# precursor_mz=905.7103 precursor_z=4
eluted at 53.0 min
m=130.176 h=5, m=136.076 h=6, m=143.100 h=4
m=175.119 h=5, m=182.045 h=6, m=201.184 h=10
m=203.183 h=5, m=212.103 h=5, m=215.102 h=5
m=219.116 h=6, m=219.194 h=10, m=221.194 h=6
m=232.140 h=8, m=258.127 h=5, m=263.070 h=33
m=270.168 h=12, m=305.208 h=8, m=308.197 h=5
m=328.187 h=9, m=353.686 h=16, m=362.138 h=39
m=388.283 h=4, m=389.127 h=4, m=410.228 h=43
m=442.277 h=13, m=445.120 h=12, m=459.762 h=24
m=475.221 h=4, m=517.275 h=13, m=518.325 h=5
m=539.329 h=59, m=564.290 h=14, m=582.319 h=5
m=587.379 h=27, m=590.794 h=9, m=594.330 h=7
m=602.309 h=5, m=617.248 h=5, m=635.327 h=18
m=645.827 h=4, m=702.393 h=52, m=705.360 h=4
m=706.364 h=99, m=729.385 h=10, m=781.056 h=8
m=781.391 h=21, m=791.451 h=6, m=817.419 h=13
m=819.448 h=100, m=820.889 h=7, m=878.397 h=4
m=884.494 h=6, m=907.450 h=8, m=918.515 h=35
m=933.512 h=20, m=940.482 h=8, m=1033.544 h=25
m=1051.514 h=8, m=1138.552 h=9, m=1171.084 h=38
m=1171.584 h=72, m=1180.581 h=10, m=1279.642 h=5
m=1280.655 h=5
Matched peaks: y1 at 175.119, y2 at 232.140, y4 at 442.277, y5 at 539.329, y5++ at 270.168, y6 at 702.393, y7 at 817.419, y9 at 1051.514, y10 at 1138.552, y18++ at 1171.084, y18+++ at 781.056, b3 at 564.290, b4 at 635.327, b5 at 706.364, b6 at 819.448, b7 at 918.515, b8 at 1033.544, b9 at 1180.581, b10 at 1279.642, b13++ at 933.512, a6 at 791.451, internal VD at 215.102, internal DM[Oxidation] at 263.070, internal PPL at 308.197, internal IVD at 328.187, internal VDM[Oxidation] at 362.138, internal PMC[Carbamidomethyl] at 389.127, internal IVDM[Oxidation] at 475.221, internal PGK[iTRAQ8plex] at 587.379, internal PMC[Carbamidomethyl]VE at 617.248, Imm-Y at 136.076, cleaved tag at 305.208, y18+++ isotope at 781.391, y18++ isotope at 1171.584, b10 isotope at 1280.655
First choice: [iTRAQ8plex]-SGDAAIVDM[Oxidation]VPGK[iTRAQ8plex]PMC[Carbamidomethyl]VESFSDYPPLGR - 99%
Mods: an iTRAQ 8-plex tag on the N-terminus, oxidation on M9, an iTRAQ 8-plex tag on K13 and carbamidomethylation on C16; Elemental formula: C144[13C]14H251N39[15N]2O49S3; Mass error: +3.8 ppm; Matched intensity: 76%; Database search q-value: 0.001; Precursor neutral mass: 3618.812 Da

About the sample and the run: Organism(s): Rattus rattus. The proteins had been digested by trypsin. The fragmentation method was HCD, and the measurements were made on LTQ Orbitrap Velos.